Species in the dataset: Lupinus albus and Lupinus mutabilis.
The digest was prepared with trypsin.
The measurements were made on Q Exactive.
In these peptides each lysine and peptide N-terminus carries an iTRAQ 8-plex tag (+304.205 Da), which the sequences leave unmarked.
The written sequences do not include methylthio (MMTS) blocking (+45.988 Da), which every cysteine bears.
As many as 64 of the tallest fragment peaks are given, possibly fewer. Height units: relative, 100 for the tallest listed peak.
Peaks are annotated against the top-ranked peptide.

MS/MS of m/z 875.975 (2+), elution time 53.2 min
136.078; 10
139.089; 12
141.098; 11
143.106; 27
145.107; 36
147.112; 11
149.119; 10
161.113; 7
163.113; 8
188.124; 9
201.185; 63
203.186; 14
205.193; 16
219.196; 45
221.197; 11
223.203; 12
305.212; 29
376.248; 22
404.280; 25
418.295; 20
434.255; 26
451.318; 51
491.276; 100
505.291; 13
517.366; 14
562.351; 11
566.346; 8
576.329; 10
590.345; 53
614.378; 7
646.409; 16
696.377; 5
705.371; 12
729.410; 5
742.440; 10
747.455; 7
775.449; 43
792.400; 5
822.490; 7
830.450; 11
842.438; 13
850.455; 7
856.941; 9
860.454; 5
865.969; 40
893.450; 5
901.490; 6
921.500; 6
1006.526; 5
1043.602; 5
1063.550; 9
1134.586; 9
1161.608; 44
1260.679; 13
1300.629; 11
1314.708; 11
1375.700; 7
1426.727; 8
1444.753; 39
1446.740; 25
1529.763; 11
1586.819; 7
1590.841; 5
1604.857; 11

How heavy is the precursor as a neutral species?
The m/z less the proton mass (1.00728), all multiplied by 2, is 1749.935 Da.

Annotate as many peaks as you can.
136.078	immonium Y
305.212	cleaved tag
376.248	b1
451.318	y1
491.276	b2
562.351	a3
566.346	y2
590.345	b3
729.410	y3
830.450	y4
850.455	b5
901.490	y5
921.500	b6
1161.608	y7
1260.679	y8
1300.629	b9
1375.700	y9

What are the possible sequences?
ADVPYATYDK 99%
Likely co-fragmented peptide: EAAESTLGAYK (2+), giving b2 505.291, b3 576.329, y2 614.378, b4 705.371, y4 742.440, b5 792.400, b6 893.450, y7 1043.602, b8 1063.550, b9 1134.586